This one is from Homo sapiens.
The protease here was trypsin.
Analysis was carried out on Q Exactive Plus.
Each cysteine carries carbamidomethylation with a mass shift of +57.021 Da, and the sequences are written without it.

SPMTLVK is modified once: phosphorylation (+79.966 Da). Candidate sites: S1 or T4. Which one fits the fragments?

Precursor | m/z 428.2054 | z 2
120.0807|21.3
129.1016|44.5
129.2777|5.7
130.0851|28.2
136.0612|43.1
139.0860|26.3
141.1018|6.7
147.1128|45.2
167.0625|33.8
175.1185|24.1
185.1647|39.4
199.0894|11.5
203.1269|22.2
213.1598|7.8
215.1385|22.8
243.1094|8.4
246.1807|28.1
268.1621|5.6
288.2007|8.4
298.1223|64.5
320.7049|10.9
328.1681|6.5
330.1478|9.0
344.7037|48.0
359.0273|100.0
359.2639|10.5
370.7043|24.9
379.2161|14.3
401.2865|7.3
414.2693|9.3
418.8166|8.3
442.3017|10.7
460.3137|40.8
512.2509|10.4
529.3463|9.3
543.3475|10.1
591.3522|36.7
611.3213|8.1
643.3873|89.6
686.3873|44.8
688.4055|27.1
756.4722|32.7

Agreement with y6^2 at 344.7037, y4 at 460.3137 and y5 at 591.3522 is found for S1 but not for T4. Site assignment: S1 (S[Phospho]PMTLVK).

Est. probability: 99%
Marked peaks: 129.10 = y1-H2O | 130.09 = y1-NH3 | 147.11 = y1 | 246.18 = y2 | 298.12 = b3-H3PO4 | 330.15 = PMT internal | 344.70 = y6^2 | 359.26 = y3 | 379.22 = precursor-H3PO4^2 | 442.30 = y4-H2O | 460.31 = y4 | 512.25 = b5-H3PO4 | 591.35 = y5 | 611.32 = b6-H3PO4 | 688.41 = y6